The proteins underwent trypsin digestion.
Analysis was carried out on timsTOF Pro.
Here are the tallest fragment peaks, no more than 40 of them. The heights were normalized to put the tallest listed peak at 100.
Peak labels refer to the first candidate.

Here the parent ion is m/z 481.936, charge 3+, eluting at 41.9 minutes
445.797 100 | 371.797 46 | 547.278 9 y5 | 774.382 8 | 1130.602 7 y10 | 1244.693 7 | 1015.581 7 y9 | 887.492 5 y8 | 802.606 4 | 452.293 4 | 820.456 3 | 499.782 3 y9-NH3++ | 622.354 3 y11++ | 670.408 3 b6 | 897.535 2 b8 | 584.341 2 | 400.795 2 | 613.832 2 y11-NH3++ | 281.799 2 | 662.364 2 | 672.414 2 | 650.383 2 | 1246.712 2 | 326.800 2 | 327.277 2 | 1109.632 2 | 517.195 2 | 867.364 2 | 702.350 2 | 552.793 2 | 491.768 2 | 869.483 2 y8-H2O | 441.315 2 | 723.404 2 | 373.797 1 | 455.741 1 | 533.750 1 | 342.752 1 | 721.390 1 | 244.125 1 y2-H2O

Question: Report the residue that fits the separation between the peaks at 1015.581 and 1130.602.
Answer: The peaks are 115.021 apart, matching aspartate (D) with residue mass 115.027.

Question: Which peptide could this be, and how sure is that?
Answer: SILDKINLIGDDK, probability 90%

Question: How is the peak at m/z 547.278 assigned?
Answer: The annotation at m/z 547.278 is y5, which stands for the last 5 residues (IGDDK), charge 1+.